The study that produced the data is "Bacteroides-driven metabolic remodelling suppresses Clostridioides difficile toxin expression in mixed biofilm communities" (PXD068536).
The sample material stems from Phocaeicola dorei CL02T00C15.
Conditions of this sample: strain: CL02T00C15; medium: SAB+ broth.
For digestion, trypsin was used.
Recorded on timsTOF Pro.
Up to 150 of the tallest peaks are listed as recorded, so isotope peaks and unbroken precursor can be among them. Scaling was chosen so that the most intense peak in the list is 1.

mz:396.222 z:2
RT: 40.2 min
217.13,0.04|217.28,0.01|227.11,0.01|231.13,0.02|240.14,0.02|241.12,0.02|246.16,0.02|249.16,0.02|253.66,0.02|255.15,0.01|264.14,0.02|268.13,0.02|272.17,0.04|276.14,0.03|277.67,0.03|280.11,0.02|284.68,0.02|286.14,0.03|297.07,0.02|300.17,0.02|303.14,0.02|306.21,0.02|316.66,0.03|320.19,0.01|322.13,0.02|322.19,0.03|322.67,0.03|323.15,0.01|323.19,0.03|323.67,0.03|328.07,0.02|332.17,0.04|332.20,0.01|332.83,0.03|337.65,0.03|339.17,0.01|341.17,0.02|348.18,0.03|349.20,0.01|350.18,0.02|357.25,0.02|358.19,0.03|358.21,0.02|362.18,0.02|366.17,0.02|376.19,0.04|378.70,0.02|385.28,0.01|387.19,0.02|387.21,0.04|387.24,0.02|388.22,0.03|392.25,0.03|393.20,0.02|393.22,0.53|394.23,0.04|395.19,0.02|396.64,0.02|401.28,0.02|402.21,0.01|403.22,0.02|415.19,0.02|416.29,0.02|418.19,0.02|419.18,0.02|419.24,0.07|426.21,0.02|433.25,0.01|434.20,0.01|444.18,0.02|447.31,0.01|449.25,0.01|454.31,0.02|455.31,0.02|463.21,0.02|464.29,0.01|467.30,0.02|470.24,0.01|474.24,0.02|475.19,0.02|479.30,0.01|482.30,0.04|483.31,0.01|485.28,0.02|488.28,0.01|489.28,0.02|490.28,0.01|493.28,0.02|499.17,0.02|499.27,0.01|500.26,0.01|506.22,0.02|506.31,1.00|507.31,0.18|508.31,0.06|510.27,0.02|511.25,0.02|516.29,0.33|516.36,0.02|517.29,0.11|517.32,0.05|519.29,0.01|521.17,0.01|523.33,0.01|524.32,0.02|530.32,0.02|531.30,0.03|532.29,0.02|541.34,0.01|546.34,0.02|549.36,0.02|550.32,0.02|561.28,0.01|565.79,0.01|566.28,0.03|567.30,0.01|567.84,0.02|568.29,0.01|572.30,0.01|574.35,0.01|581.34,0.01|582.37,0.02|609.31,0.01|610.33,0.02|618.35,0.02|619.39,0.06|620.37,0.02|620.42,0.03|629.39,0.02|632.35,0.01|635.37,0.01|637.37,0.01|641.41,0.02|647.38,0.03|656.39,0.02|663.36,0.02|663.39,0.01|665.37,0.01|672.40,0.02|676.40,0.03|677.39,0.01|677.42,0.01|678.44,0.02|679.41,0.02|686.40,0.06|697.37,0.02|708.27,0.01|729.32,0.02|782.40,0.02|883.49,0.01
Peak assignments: 246.16 = y2 | 268.13 = b3-18 | 286.14 = b3 | 332.20 = int IFA | 393.22 = y3 | 394.23 = y3 isotope | 489.28 = y4-17 | 506.31 = y4 | 507.31 = y4 isotope | 508.31 = y4 2nd isotope | 619.39 = y5
Shortlist:
1. DGLIFAR: 99%
Mods: none
Explained intensity: 38%
Measured neutral mass: 790.429 Da
Order not shown by the fragments: D1-G2, A6-R7